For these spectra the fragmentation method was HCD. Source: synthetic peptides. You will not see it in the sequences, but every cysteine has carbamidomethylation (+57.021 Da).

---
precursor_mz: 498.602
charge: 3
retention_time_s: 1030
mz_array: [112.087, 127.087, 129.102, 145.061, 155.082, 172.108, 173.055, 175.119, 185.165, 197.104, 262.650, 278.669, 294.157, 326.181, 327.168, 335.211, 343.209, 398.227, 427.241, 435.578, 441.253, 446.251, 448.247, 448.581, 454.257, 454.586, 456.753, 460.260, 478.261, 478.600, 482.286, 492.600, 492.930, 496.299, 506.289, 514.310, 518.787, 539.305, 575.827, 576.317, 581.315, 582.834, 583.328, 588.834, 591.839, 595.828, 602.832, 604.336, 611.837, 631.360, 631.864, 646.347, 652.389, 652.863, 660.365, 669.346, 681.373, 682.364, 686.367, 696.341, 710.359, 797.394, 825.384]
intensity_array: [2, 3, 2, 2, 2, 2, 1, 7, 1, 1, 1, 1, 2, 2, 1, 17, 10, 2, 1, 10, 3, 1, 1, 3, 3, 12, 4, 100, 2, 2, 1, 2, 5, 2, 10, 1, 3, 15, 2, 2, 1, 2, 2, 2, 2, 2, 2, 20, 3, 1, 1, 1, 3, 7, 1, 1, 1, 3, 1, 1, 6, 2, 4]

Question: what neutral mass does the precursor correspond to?
1492.784 Da, calculated as (m/z − 1.00728) × 3.

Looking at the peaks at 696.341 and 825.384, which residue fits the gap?
The gap is 129.043, which matches glutamate (E), residue mass 129.043.

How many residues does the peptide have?
Its length is 14 residues.

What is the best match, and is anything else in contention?
1. DGPGRVNELGRPAR, confident

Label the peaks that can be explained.
y1 +R	175.119
y3 +PA	343.209
y3²⁺	172.108
y5²⁺ +GR	278.669
y6²⁺ +L	335.211
y8²⁺ +NE	456.753
y9²⁺ +V	506.289
y12³⁺ +PGR	441.253
y13³⁺ +G	460.260
b2 +DG	173.055
b7	696.341
b8 +E	825.384
y3-NH3	326.181
y4-NH3	482.286
y5-NH3	539.305
y6-NH3	652.389
y10-NH3²⁺	575.827
y11-NH3²⁺	604.336
y12-NH3²⁺	652.863
y13-NH3²⁺	681.373
a2	145.061
a8	797.394
p-H2O³⁺	492.600
p-NH3³⁺	492.930
internal-GRVN	427.241
immonium R-NH3	112.087